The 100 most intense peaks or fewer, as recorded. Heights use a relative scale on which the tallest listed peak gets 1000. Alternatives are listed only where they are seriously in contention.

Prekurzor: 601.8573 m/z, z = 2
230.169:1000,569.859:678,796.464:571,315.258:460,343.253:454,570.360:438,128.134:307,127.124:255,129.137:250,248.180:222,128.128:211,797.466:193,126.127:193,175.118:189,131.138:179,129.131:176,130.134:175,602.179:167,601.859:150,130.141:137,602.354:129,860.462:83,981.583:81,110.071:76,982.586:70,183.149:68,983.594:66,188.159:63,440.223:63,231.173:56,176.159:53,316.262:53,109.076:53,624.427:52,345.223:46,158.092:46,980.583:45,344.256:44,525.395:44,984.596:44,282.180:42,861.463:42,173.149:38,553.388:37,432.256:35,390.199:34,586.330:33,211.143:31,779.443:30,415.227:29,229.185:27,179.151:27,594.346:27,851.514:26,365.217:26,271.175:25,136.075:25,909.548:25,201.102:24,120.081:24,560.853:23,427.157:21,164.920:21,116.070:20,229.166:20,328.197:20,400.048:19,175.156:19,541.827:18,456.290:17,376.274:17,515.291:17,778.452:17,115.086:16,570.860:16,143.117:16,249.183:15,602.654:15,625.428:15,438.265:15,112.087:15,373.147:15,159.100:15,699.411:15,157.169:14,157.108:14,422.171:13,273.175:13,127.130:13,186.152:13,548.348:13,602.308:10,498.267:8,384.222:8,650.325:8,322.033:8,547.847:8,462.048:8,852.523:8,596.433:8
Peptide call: [+229.1629]-IPIAM[+15.9949]SGIR - 99%
PTMs: a TMT 6/10/11-plex tag on the N-terminus and oxidation on M5
Mass error: -4.6 ppm
Share of listed intensity explained: 78%
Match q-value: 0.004
Source protein: Stalled ribosome sensor GCN1 (Gcn1, E9PVA8)
Protein's organism: Mus musculus
Observed mass: 1201.700 Da
Annotation: 175.118: y1 +R; 345.223: y3 +GI; 432.256: y4 +S; 650.325: y6 +AM[+15.9949]; 860.462: y8 +PI; 343.253: b1 +[+229.1629]-I; 553.388: b3 +PI; 624.427: b4 +A; 157.108: y1-H2O; 158.092: y1-NH3; 271.175: y2-NH3; 328.197: y3-NH3; 415.227: y4-NH3; 515.291: y5-CH4SO; 586.330: y6-CH4SO; 699.411: y7-CH4SO; 796.464: y8-CH4SO; 851.514: b7-CH4SO; 315.258: a1; 525.395: a3; 596.433: a4; 569.859: precursor-CH4SO^2; 601.859: precursor^2; 282.180: int. PIA; 112.087: imm R-NH3; 230.169: intact tag; 126.127: tag reporter; 127.124: tag reporter; 127.130: tag reporter; 128.128: tag reporter; 128.134: tag reporter; 129.131: tag reporter; 129.137: tag reporter; 130.134: tag reporter; 130.141: tag reporter; 131.138: tag reporter; 231.173: intact tag iso1; 316.262: a1 iso1; 344.256: b1 iso1; 570.360: precursor-CH4SO^2 iso1; 570.860: precursor-CH4SO^2 iso2; 625.428: b4 iso1; 797.466: y8-CH4SO iso1; 852.523: b7-CH4SO iso1; 861.463: y8 iso1

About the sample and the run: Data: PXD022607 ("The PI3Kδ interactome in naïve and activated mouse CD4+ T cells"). The sample analysed here came from Mus musculus. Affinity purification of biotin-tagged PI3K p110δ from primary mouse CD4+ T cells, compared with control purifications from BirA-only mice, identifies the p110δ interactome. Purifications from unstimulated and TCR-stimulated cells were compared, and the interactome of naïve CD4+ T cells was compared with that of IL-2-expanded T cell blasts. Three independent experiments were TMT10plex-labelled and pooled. The sample: material: CD4+ T cell blasts; extract: streptavidin affinity purification; mixed: p110δ-AviTag vs control pull-down, unstimulated vs TCR-stimulated. Digestion was done with trypsin. Instrument used: Q Exactive Plus. Fragmentation used: HCD.